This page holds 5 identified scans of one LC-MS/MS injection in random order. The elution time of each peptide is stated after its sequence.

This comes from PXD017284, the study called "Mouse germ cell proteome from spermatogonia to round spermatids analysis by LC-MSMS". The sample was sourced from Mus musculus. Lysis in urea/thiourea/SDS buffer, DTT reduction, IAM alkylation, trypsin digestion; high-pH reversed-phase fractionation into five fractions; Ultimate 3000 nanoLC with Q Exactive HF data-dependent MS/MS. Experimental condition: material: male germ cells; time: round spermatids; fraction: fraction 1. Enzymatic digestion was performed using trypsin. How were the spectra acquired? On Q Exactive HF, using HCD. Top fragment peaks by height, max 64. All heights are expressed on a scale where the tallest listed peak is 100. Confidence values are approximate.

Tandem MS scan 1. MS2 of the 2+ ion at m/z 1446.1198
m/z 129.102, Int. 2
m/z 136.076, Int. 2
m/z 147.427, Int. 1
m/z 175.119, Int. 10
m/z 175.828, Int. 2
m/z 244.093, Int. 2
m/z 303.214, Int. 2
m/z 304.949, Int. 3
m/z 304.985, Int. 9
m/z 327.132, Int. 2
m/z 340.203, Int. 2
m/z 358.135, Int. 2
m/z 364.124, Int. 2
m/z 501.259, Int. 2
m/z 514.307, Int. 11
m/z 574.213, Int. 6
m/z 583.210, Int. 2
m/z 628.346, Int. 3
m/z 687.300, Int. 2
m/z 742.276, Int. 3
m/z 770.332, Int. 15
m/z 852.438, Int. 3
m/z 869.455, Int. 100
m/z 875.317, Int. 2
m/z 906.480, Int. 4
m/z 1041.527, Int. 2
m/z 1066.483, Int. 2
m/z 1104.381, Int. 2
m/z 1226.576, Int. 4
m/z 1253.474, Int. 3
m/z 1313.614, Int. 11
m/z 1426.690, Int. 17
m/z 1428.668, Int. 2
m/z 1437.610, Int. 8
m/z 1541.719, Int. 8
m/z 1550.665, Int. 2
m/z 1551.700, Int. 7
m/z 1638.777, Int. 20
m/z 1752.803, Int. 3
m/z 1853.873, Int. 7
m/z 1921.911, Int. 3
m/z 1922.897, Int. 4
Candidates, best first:
1) NDQDTWDYTNPN[+0.9840]LSGQGDPGSNPNKR (0.99)
Peak identities: imm Y 136.076, y1 175.119, internal DQ 244.093, y2 303.214, b3 358.135, y4 514.307, b5 574.213, y5 628.346, b6-H2O 742.276, y8-NH3 852.438, y8 869.455, b7 875.317, y20 2+ 1066.483, y12 1226.576, b10 1253.474, y13 1313.614, y14 1426.690, prec-NH3 2+ 1437.610, y15 1541.719, y16 1638.777, y17 1752.803, y18 1853.873
tR = 47.5 min

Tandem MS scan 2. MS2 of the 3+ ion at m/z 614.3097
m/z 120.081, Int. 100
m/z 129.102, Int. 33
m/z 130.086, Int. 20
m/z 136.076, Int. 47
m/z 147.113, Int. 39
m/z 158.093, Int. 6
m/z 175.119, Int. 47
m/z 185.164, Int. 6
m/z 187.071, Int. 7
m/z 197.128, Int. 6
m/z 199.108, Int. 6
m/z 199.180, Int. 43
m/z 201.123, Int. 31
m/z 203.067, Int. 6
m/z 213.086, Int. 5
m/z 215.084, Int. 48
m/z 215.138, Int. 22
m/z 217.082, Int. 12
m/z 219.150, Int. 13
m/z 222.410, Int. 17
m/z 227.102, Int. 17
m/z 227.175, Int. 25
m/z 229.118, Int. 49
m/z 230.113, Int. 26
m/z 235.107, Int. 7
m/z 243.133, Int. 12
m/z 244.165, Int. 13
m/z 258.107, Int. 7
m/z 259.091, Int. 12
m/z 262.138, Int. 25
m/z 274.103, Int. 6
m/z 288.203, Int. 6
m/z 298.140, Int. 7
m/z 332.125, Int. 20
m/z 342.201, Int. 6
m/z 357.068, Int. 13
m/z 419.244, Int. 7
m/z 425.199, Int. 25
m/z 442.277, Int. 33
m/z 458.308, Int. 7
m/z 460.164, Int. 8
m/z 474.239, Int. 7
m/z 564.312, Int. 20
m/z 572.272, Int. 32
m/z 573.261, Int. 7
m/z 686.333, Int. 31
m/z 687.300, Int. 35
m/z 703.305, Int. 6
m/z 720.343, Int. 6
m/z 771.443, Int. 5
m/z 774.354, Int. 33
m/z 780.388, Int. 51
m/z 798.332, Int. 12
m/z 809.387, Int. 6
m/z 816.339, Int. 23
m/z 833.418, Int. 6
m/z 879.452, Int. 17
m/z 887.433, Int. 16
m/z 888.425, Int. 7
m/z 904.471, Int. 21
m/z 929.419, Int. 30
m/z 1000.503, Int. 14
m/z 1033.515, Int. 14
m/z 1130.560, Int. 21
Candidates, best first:
1) LLADTGDLILEN[+0.9840]FYDK (0.98)
Peak identities: imm F 120.081, y1-H2O 129.102, y1-NH3 130.086, imm Y 136.076, y1 147.113, a2 199.180, b2 227.175, y2 262.138, internal DTG 274.103, internal DLI 342.201, y3 425.199, y4 572.272, b7 686.333, y5 687.300, y6-H2O 798.332, y6 816.339, y7 929.419
tR = 80.2 min

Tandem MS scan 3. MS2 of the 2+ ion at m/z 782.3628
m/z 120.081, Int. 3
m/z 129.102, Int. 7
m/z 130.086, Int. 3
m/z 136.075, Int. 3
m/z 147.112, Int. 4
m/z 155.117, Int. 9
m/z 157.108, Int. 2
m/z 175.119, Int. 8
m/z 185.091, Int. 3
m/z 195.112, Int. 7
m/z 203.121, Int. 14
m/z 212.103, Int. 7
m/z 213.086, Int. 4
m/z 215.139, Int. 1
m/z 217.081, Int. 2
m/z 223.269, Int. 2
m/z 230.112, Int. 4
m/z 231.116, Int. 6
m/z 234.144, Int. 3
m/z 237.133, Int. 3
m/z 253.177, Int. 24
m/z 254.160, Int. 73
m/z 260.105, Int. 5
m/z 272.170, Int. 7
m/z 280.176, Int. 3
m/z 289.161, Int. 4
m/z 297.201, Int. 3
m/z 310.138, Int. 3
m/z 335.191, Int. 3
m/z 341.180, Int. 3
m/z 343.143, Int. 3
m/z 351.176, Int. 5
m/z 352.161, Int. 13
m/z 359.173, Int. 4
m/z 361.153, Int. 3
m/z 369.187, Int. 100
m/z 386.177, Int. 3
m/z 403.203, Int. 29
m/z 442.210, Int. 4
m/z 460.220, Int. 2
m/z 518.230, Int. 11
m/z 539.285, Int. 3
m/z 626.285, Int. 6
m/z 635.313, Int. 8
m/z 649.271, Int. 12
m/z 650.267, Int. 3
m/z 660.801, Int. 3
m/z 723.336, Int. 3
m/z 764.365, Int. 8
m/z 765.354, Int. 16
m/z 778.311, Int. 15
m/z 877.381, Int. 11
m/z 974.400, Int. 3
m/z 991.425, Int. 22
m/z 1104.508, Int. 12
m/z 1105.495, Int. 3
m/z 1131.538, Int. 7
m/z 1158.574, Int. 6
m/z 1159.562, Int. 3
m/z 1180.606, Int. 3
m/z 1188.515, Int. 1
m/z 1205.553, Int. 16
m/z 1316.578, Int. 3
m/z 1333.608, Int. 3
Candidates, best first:
1) VMQTLNVEMN[+0.9840]NNR (0.99)
Peak identities: y1-H2O 157.108, y1 175.119, a2 203.121, b2 231.116, y2 289.161, internal MQT-H2O 343.143, b3 359.173, internal MQT 361.153, y3-NH3 386.177, y3 403.203, b4-H2O 442.210, b4 460.220, y4 518.230, y5 649.271, y6 778.311, y7 877.381, y8-NH3 974.400, y8 991.425, y9 1104.508, y10 1205.553, y11-NH3 1316.578, y11 1333.608
tR = 45.7 min

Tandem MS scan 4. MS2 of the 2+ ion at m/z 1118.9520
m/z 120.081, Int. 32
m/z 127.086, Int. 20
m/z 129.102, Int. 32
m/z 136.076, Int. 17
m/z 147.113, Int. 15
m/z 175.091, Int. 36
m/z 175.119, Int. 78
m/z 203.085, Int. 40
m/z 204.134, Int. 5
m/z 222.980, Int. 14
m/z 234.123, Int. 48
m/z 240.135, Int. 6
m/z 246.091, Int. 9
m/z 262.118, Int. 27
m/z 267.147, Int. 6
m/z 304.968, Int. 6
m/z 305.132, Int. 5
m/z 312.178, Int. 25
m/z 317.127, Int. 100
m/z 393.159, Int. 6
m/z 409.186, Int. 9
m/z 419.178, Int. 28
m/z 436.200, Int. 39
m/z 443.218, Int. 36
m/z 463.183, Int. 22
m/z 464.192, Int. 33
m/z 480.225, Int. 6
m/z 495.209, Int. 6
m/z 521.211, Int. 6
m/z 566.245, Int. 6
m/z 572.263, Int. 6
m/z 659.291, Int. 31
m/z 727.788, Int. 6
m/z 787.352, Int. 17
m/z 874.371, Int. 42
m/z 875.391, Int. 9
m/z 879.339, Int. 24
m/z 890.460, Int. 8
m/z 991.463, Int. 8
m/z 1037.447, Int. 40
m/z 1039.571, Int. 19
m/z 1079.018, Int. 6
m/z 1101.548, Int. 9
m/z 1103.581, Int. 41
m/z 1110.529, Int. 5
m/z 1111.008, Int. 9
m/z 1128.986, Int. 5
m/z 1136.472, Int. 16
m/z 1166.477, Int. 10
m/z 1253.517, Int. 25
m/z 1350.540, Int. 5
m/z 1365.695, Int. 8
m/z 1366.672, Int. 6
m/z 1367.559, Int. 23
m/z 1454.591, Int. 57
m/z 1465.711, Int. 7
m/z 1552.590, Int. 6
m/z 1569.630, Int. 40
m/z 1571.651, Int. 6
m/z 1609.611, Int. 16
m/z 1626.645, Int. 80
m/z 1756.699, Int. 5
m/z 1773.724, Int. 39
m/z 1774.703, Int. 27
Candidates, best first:
1) AMNFFGN[+0.9840]SNSEYSQSEMHR (0.99)
Peak identities: imm F 120.081, imm Y 136.076, a2 175.091, y1 175.119, b2 203.085, internal NF-CO 234.123, internal MN 246.091, internal NF 262.118, y2 312.178, b3 317.127, internal MNF 393.159, internal NFF 409.186, a4 436.200, y3 443.218, b4 464.192, y4 572.263, y5 659.291, y6 787.352, y7 874.371, y8 1037.447, y9 1166.477, y10 1253.517, y11-NH3 1350.540, y11 1367.559, y12 1454.591, y13-NH3 1552.590, y13 1569.630, y14-NH3 1609.611, y14 1626.645, y15-NH3 1756.699, y15 1773.724
tR = 55.6 min

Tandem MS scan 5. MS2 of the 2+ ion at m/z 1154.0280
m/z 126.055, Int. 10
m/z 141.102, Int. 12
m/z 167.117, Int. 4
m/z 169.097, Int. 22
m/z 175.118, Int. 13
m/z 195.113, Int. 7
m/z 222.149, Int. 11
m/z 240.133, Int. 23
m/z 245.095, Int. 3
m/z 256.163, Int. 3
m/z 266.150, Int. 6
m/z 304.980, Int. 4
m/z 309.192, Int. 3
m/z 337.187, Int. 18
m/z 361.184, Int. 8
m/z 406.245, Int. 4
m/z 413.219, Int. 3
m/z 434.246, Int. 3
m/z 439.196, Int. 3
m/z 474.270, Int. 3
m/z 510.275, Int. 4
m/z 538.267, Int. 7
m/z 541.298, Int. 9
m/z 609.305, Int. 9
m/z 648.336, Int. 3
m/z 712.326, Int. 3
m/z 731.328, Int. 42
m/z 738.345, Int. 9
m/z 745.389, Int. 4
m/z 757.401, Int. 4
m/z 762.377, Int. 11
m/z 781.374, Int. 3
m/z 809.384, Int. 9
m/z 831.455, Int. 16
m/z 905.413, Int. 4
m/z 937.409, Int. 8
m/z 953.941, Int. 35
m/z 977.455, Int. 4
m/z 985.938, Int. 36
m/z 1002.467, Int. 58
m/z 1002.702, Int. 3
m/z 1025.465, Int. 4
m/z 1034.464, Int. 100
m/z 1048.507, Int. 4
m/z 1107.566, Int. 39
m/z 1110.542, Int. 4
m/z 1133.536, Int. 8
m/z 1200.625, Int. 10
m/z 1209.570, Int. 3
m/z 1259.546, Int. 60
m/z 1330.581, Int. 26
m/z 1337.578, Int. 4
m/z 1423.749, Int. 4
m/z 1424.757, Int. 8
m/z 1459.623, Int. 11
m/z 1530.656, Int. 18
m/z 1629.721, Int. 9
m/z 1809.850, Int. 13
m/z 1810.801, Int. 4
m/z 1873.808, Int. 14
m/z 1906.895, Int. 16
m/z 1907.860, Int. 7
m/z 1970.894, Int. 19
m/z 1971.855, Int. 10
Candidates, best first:
1) PAAPPPM[+15.9949]VAEAPSGGTEPGSEGER (0.98)
Peak identities: a2 141.102, internal PP-CO 167.117, b2 169.097, y1 175.118, internal PP 195.113, b3 240.133, internal PM[+15.9949] 245.095, internal APP 266.150, a4 309.192, b4 337.187, y3 361.184, internal PPPM[+15.9949] 439.196, internal PPPM[+15.9949]V 538.267, internal PPPM[+15.9949]VA 609.305, y7 731.328, y19-CH4SO 2+ 905.413, y19 2+ 937.409, y20-CH4SO 2+ 953.941, y20 2+ 985.938, y21-CH4SO 2+ 1002.467, y21-H2O 2+ 1025.465, y21 2+ 1034.464, b11 1048.507, y13 1259.546, y14 1330.581, y15 1459.623, y16 1530.656, y17 1629.721, y19 1873.808
tR = 32.2 min